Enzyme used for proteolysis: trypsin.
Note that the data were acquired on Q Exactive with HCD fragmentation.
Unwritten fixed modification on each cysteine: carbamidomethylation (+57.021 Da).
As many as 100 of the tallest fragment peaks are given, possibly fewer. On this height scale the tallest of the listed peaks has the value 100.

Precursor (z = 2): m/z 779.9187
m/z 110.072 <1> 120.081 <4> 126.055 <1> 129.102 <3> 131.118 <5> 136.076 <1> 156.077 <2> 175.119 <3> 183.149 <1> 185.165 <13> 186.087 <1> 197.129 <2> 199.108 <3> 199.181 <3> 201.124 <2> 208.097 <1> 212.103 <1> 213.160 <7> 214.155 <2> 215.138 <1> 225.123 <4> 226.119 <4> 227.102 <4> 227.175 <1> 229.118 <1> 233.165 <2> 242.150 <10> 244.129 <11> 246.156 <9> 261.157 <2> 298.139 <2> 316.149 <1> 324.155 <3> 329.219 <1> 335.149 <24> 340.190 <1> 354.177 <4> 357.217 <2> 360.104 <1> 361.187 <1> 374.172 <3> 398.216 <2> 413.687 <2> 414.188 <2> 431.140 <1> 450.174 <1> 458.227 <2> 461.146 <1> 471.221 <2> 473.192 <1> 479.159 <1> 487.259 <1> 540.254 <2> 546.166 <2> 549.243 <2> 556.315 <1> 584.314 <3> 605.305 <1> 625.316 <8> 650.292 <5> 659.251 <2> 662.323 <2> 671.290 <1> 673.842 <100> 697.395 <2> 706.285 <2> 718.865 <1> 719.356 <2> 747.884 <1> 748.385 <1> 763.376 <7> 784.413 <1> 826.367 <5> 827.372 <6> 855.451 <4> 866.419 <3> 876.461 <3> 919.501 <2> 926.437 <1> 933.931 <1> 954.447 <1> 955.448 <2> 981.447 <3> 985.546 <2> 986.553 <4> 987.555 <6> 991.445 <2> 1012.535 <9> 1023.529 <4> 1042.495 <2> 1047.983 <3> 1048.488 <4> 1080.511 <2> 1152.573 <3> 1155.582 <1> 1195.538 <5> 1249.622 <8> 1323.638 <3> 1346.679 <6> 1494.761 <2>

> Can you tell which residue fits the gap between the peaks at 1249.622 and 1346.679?
For a gap of 97.057, the match is proline (P), with residue mass 97.053.

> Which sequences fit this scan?
#1 VIPPEFILTVDCR - 0.99

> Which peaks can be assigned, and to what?
175.119,y1
335.149,y2
450.174,y3
549.243,y4
650.292,y5
763.376,y6
876.461,y7
1023.529,y8
1152.573,y9
1249.622,y10
625.316,y10^2+
1346.679,y11
673.842,y11^2+
213.160,b2
185.165,a2
197.129,LT-H2O internal
199.108,PE-CO internal
199.181,IL-CO internal
201.124,TV internal
215.138,LT internal
227.102,PE internal
227.175,IL internal
298.139,TVD-H2O internal
316.149,TVD internal
324.155,PPE internal
374.172,PEF internal
471.221,PPEF internal
487.259,PEFI internal
697.395,PPEFIL internal
120.081,F immonium

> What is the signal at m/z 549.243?
Identity of m/z 549.243: y4 - the last 4 residues (VDCR), charge 1+.

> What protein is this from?
N-acyl-aliphatic-L-amino acid amidohydrolase (PSYICH_LOCUS15695, A0A9P0DDZ4), residues 268 to 280.

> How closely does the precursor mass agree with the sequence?
m/z (calc) = 779.9185; error = +0.2 ppm.

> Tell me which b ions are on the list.
b2.